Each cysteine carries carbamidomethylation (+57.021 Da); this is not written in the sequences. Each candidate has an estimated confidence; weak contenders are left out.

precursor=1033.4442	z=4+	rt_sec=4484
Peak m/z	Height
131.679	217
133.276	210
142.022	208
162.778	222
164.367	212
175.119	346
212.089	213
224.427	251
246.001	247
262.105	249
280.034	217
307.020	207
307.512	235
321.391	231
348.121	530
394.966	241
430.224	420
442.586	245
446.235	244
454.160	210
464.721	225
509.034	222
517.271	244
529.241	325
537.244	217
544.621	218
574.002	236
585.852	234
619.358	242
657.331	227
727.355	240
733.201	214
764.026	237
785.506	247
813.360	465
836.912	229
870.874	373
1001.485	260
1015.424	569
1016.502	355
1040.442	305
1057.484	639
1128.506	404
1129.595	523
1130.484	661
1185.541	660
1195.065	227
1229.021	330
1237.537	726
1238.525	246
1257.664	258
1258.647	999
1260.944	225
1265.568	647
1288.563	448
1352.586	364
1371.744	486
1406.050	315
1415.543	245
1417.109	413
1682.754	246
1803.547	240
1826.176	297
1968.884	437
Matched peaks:
175.119 y(1) +R
813.360 y(6)
1015.424 y(8) +SD
1128.506 y(9) +L
1265.568 y(10) +H
870.874 y(13)++ +CWE
1130.484 y(17)++
1237.537 y(19)++ +DV
1352.586 y(21)++ +ET
1417.109 y(22)++ +E
430.224 b(3) +CIR
727.355 b(6) +PAE
464.721 b(8)++ +SN
1057.484 b(9) +E
529.241 b(9)++
1185.541 b(10) +Q
1229.021 y(19)-NH3++
1040.442 b(9)-NH3
Candidate: CIRPAESNEQIEETDVYQDLCWEHLSDEYVCSR
Certainty: 0.90
Modified residues: only the fixed ones
Elemental formula: C173H260N48O64S3
Matched intensity: 39%
Bonds covered: 15 of 32
Protein match: Latent-transforming growth factor beta-binding protein 1 (LTBP1, Q14766)
Taxon: Homo sapiens
Neutral mass: 4129.748 Da
Order taken from the database: C1-R3, P4-E6, S7-N8, E13-T14, D15-V16, Y17-L20, C21-E23, S26-D27, E28-S32

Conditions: Origin (species): Homo sapiens. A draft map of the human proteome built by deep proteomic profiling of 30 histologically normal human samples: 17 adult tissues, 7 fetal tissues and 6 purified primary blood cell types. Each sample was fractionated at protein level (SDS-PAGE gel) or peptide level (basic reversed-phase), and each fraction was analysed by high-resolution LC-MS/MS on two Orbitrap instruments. Cleaved with trypsin. Which fragmentation method? HCD.